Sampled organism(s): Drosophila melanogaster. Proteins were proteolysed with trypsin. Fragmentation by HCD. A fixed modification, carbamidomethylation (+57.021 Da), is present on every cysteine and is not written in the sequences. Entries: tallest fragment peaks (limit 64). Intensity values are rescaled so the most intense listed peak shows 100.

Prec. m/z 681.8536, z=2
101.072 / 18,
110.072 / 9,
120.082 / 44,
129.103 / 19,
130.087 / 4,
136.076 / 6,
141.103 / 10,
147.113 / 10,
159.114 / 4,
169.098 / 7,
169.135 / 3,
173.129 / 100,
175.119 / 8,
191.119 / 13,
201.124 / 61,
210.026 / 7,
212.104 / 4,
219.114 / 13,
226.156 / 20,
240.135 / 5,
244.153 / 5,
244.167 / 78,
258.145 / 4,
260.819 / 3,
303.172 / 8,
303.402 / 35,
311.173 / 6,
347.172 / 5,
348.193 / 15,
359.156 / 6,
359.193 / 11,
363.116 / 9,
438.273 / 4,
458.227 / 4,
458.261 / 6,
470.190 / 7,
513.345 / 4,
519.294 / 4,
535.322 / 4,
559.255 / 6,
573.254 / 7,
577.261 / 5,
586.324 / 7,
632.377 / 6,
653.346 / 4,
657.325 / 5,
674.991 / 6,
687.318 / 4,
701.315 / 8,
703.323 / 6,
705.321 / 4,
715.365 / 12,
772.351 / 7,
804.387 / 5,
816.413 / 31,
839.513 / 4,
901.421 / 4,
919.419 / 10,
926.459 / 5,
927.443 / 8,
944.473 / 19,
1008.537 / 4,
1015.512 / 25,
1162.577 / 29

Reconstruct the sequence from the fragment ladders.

With a charge of 2+, the precursor at m/z 681.8536 amounts to 1361.693 Da as a neutral molecule.

With water plus a proton (19.018) as the starting point, the y ladder from the C-terminus reads:
y1 147.113: +128.095 = K
y2 244.167: +97.054 = P
y3 359.193: +115.026 = D
y4 458.261: +99.068 = V
y5 586.324: +128.063 = Q
y6 715.365: +129.041 = E
y7 816.413: +101.048 = T
y8 944.473: +128.060 = Q
y9 1015.512: +71.039 = A
y10 1162.577: +147.065 = F
Last y ion to MH+: 200.12 = a gap, perhaps L/I + S, or T + V

b series, read from the N-terminus, beginning at a proton (1.007):
b2 201.124: +200.117 = a gap, perhaps L/I + S, or T + V
b3 348.193: +147.069 = F

The steps fix [200.117]FAQTEQVDPK, where a mass stands for residues that they leave open.

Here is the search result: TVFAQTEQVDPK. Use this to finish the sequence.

TV weighs 200.116, for the gap of 200.117.
Calculated mass 1361.683 Da; observed 1361.693 Da.

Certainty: 99%
Peak identities: 147.113 (y1 +K); 244.167 (y2 +P); 359.193 (y3 +D); 458.261 (y4 +V); 586.324 (y5 +Q); 715.365 (y6 +E); 816.413 (y7 +T); 944.473 (y8 +Q); 1015.512 (y9 +A); 1162.577 (y10 +F); 201.124 (b2 +TV); 348.193 (b3 +F); 129.103 (y1-H2O); 130.087 (y1-NH3); 226.156 (y2-H2O); 926.459 (y8-H2O); 927.443 (y8-NH3); 173.129 (a2); 191.119 (FA-CO internal); 219.114 (FA internal); 347.172 (FAQ internal); 359.156 (QTE internal); 458.227 (TEQV internal); 101.072 (imm. Q); 120.082 (imm. F)